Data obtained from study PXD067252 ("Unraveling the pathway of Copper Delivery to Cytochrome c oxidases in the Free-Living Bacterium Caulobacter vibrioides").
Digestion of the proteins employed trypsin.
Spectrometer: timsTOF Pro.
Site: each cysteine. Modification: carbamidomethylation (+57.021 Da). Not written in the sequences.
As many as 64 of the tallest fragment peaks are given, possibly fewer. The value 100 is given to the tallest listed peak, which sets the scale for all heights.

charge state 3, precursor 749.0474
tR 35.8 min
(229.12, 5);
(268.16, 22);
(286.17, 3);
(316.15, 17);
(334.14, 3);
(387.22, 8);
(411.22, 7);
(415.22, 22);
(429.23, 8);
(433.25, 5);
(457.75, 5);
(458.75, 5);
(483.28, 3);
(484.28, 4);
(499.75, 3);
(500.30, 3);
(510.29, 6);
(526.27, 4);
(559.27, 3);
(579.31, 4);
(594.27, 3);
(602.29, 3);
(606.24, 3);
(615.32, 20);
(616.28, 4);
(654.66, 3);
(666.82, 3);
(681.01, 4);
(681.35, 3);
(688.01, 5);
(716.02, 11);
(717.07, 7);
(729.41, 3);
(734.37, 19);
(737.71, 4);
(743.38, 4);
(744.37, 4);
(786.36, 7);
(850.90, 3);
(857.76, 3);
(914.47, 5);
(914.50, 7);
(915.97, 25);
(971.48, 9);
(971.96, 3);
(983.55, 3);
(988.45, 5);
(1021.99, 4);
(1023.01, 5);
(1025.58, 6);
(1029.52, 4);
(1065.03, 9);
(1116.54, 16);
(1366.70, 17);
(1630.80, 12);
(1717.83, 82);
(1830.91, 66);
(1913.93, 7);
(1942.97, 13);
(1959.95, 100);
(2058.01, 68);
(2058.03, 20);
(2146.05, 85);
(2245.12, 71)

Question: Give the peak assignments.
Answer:
| m/z | ion |
|---|---|
| 729.41 | y6 |
| 429.23 | y7(2+) |
| 914.47 | y8 |
| 457.75 | y8(2+) |
| 1029.52 | y9 |
| 1116.54 | y10 |
| 615.32 | y11(2+) |
| 1366.70 | y12 |
| 734.37 | y13(2+) |
| 1630.80 | y14 |
| 1717.83 | y15 |
| 1830.91 | y16 |
| 915.97 | y16(2+) |
| 1959.95 | y17 |
| 2146.05 | y19 |
| 716.02 | y19(3+) |
| 286.17 | b3 |
| 415.22 | b4 |
| 1913.93 | b17 |
| 850.90 | y15-NH3(2+) |
| 971.48 | y17-H2O(2+) |
| 971.96 | y17-NH3(2+) |
| 1065.03 | y19-NH3(2+) |
| 268.16 | b3-H2O |
| 510.29 | b5-H2O |
| 499.75 | b9-H2O(2+) |
| 387.22 | a4 |
| 743.38 | prec-NH3(3+) |
| 2245.12 | prec |
| 229.12 | int. VE |
| 316.15 | int. SVE |

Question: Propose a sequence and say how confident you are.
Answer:
  VSVELSYTHLSN[Deamidated]GQIFHQGK (confidence 0.99)